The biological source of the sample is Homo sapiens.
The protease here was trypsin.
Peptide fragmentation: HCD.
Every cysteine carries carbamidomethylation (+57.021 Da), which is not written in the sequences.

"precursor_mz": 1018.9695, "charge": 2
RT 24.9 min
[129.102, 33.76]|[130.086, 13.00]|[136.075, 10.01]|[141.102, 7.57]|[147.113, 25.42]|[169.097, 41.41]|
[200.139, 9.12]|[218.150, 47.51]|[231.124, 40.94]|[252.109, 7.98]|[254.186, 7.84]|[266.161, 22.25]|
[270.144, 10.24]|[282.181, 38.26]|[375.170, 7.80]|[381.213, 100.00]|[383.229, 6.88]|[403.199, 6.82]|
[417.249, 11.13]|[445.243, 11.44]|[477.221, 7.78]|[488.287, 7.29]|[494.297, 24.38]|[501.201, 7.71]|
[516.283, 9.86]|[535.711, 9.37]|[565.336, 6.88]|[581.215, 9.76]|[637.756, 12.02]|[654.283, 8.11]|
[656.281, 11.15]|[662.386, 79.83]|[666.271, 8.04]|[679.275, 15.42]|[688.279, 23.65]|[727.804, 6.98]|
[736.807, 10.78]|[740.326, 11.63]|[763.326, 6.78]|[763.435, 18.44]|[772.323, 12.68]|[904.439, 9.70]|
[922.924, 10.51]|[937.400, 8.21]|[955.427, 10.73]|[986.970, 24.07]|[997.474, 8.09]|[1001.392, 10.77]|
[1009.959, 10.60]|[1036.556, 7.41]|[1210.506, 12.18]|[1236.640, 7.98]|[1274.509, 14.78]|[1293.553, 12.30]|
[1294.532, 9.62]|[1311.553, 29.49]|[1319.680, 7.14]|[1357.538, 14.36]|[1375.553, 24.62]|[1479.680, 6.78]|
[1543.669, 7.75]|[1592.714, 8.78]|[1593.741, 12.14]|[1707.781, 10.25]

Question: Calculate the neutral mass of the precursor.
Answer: 2035.924 Da. Working: subtract the proton mass 1.00728 from the m/z, then multiply by 2.

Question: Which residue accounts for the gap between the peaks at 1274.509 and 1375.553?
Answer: The difference is 101.044, which corresponds to threonine (T), residue mass 101.048.

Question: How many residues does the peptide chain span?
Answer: Residue count: 17.

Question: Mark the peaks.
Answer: 381.213: y3, 662.386: y6, 218.150: y2, 169.097: internal PA, 282.181: internal PAI, 129.102: y1-H2O, 1311.553: b11-CH4SO, 147.113: y1, 1375.553: b11, 494.297: y4, 986.970: prec-CH4SO(2+), 688.279: b11(2+), 266.161: b2, 763.435: y7, 679.275: b11-H2O(2+), 1274.509: b10, 1357.538: b11-H2O, 130.086: y1-NH3, 772.323: b13(2+), 1210.506: b10-CH4SO, 1593.741: y14-CH4SO, 637.756: b10(2+), 445.243: internal PAIY, 736.807: b12(2+), 1001.392: b8, 1009.959: prec-H2O(2+), 1707.781: y15-CH4SO, 270.144: internal TPA, 136.075: immonium Y, 516.283: internal PAIYA, 581.215: b9(2+), 200.139: y2-H2O, 937.400: b16-NH3(2+), 654.283: b5, 252.109: internal HN, 375.170: internal CLT, 477.221: b4-NH3, 501.201: b8(2+), 141.102: internal PA-CO, 1036.556: y9, 727.804: b12-H2O(2+), 383.229: internal LTPA, 565.336: y5, 763.326: b13-H2O(2+)

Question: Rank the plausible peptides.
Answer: {"KHNNCM(ox)AECLTPAIYAK": "high, 99%"}

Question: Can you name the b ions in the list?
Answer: b2, b5, b8, b9, b10, b11, b12 and b13.

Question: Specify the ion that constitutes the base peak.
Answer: m/z 381.213: y3, the last 3 residues (YAK), charge 1+.

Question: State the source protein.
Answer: Creatine kinase S-type, mitochondrial (CKMT2, P17540), residues 59 to 75.